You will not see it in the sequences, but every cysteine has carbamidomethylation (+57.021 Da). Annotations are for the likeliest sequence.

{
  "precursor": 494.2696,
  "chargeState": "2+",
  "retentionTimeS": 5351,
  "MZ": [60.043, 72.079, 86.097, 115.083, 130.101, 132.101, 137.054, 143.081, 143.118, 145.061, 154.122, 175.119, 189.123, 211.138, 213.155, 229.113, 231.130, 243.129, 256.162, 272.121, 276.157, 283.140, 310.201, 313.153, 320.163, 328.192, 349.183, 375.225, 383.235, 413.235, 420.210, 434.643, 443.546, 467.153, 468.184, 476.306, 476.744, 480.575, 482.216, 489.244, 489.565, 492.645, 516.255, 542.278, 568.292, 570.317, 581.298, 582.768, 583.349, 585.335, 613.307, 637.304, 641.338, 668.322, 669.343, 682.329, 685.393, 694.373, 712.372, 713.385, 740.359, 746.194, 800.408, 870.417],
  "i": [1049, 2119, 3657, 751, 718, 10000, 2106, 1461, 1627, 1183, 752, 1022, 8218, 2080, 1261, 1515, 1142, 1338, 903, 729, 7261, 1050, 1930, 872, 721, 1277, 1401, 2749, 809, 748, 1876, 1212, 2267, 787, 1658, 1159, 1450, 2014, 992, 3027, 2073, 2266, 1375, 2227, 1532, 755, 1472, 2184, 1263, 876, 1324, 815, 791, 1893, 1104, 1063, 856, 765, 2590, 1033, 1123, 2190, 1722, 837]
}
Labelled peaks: 132.101 [y1] | 189.123 [y2] | 276.157 [y3] | 86.097 [immonium L/I] | 375.225 [y4] | 72.079 [immonium V] | 143.081 [b2] | 60.043 [immonium S] | 482.216 [b5-H2O] | 256.162 [b3] | 585.335 [y6-H2O] | 694.373 [b7-H2O]
Candidates:
1. AALEDLVSGL (0.99)
PTMs: none | Calculated monoisotopic mass: 986.5284 Da | Error: -3.8 ppm | Intensity explained: 35% | Cleavages seen: 6 of 9 | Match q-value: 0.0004 | Species: Haloferax mediterranei | Order not fixed by the main ion series: E4-L6

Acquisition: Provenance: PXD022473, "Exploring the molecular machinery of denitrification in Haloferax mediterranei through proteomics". The sample originates from Haloferax mediterranei ATCC 33500. Recorded for this sample: strain: R-4 (ATCC 33500); material: membrane fraction (detergent micelles); genotype: wild type; treatment: anaerobic with 50 mM nitrate (denitrifying); time: 6 days anaerobic incubation; medium: 20% salt water with 0.5% yeast extract; extract: Triton X-100 solubilised membrane proteins; method: reversed-phase peptide LC, positive ESI QTOF, Auto MS/MS. Proteolytic enzyme: trypsin. Fragmentation was carried out by CID.